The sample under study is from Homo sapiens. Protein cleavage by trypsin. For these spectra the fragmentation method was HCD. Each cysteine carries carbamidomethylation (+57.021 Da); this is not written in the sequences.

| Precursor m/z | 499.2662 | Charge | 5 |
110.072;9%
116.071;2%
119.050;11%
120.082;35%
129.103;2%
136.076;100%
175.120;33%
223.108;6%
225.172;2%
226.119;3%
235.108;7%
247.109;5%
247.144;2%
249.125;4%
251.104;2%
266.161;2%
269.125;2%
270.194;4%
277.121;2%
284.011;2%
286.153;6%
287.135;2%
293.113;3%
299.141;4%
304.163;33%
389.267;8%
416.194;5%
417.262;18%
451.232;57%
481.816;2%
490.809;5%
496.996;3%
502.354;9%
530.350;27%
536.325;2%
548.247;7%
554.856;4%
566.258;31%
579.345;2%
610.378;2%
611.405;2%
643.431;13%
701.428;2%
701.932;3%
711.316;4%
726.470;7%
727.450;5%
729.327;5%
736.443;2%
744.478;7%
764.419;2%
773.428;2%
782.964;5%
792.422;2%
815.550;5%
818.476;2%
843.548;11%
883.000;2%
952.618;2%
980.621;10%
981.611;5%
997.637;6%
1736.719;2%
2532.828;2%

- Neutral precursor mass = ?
  (m/z − 1.00728) × 5 = 2491.295 Da.

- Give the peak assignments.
  175.120 -> y1, 304.163 -> y2, 451.232 -> y3, 226.119 -> y3++, 566.258 -> y4, 729.327 -> y5, 270.194 -> b2, 417.262 -> b3, 530.350 -> b4, 643.431 -> b5, 744.478 -> b6, 843.548 -> b7, 980.621 -> b8, 490.809 -> b8++, 554.856 -> b9++, 611.405 -> b10++, 736.443 -> b12++, 286.153 -> y2-H2O, 287.135 -> y2-NH3, 548.247 -> y4-H2O, 711.316 -> y5-H2O, 726.470 -> b6-H2O, 727.450 -> b6-NH3, 389.267 -> a3, 502.354 -> a4, 815.550 -> a7, 952.618 -> a8, 223.108 -> internal SY-CO, 249.125 -> internal FE-CO, 251.104 -> internal SY, 266.161 -> internal HK, 277.121 -> internal FE, 293.113 -> internal YE, 110.072 -> H immonium, 120.082 -> F immonium, 136.076 -> Y immonium

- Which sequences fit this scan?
  RLFLLTVHKLSYYEYDFER
Certainty: secure, 99%

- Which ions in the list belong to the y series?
  y1, y2, y3, y4 and y5.

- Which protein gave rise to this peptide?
  Tyrosine-protein kinase BTK (BTK, Q06187), residues 28 to 46.